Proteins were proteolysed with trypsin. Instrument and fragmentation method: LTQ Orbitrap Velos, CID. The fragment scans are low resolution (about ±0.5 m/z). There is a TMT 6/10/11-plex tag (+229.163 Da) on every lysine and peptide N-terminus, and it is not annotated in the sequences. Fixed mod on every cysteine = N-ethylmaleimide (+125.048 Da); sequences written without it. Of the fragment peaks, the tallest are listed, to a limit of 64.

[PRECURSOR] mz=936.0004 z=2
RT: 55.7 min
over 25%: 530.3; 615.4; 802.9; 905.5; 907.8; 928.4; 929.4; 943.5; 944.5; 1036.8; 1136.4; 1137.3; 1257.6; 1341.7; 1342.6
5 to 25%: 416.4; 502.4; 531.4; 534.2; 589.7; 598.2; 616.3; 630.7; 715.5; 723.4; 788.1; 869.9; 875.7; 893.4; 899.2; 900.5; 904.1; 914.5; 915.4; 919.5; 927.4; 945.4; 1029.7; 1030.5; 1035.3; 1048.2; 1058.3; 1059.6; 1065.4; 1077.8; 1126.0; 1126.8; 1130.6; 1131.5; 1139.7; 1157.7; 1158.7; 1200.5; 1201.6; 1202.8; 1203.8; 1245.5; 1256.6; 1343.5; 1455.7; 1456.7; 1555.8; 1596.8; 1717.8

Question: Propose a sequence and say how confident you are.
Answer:
1) SVNPWDTQVPLETR - confident

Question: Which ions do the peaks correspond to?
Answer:
| m/z | ion |
|---|---|
| 943.5 | y8 |
| 928.4 | b6 |
| 530.3 | b3 |
| 615.4 | y5 |
| 1341.7 | y11 |
| 1256.6 | b9 |
| 900.5 | a6 |
| 416.4 | b2 |
| 616.3 | y5 13C |
| 1157.7 | b8 |
| 502.4 | a3 |
| 1455.7 | y12 |